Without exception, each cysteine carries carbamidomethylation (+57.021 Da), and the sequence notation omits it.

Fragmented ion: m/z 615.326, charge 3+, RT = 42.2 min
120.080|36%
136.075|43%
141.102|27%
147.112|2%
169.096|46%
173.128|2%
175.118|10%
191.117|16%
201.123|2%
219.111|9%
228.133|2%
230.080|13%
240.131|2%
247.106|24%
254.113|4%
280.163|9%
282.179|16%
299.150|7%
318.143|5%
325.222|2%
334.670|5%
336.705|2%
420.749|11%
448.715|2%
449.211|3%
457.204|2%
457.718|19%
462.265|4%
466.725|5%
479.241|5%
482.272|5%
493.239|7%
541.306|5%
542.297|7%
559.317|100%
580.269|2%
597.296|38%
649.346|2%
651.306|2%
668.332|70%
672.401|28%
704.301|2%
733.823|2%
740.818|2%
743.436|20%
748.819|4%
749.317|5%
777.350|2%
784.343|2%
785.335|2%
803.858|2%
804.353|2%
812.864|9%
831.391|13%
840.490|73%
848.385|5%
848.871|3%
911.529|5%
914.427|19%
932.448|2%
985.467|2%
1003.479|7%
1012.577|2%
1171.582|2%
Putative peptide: (ac)-VVQNDAYTAPALPSSIR
Reliability: high, 90%
Other candidates: none in contention
Mods: acetylation on the N-terminus
Formula: C81H130N22O27
Calculated monoisotopic mass: 1842.9476 Da
Matched intensity: 54%
Bonds covered: 8 of 16
From protein: Polymerase delta-interacting protein 3 (POLDIP3, Q9BY77)
Protein positions: 230-246
Taxon: Homo sapiens
Residues whose order the peaks leave open: V1-Y7, S14-I16
Peak labels: {"136.075": "immonium Y", "141.102": "internal AP-CO", "169.096": "internal AP", "173.128": "internal SI-CO", "175.118": "y1+", "201.123": "internal SI", "228.133": "internal VQ", "240.131": "internal APA", "280.163": "y5++", "282.179": "internal PAL", "336.705": "y6++", "420.749": "y8++", "457.204": "internal VQND", "462.265": "y4+", "541.306": "y5-H2O+", "542.297": "y5-NH3+", "559.317": "y5+", "580.269": "b5-H2O+", "651.306": "b6-H2O+", "672.401": "y6+", "743.436": "y7+", "840.490": "y8+", "911.529": "y9+", "1012.577": "y10+"}

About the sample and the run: Sample: Homo sapiens. Enzyme: trypsin. For these spectra the fragmentation method was HCD.